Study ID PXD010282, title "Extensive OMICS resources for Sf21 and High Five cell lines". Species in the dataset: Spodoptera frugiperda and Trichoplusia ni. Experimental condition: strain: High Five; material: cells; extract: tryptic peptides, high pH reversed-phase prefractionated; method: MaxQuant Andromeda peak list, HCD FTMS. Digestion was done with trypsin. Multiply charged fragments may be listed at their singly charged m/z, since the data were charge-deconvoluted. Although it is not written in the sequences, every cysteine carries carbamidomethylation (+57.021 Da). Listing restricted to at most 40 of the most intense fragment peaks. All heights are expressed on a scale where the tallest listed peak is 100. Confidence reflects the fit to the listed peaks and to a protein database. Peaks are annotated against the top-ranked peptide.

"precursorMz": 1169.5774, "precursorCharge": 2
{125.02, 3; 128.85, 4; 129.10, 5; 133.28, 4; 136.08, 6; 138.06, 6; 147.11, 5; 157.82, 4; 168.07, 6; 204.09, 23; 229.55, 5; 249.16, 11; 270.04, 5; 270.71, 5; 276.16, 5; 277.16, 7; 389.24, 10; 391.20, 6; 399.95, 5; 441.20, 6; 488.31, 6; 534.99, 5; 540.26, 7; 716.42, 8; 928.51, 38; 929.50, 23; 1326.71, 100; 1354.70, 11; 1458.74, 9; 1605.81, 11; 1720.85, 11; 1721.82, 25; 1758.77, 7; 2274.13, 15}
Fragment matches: 147.11 [y1+ +K], 276.16 [y2+ +E], 389.24 [y3+ +L], 488.31 [y4+ +V], 716.42 [y6+ +EV], 928.51 [y8+ +PD], 1458.74 [y13+], 1605.81 [y14+ +F], 1720.85 [y15+ +D], 277.16 [b2+ +LY], 391.20 [b3+ +N], 129.10 [y1-H2O+], 249.16 [a2+], 441.20 [int PDEV], 136.08 [Y immonium]
Putative IDs: {"LYNNLDFDETGKPDEVVLEK": "99%"}
Modifications: none
Molecular formula: C104H160N24O37
Intensity explained: 35%
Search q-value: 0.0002
Measured neutral mass: 2337.140 Da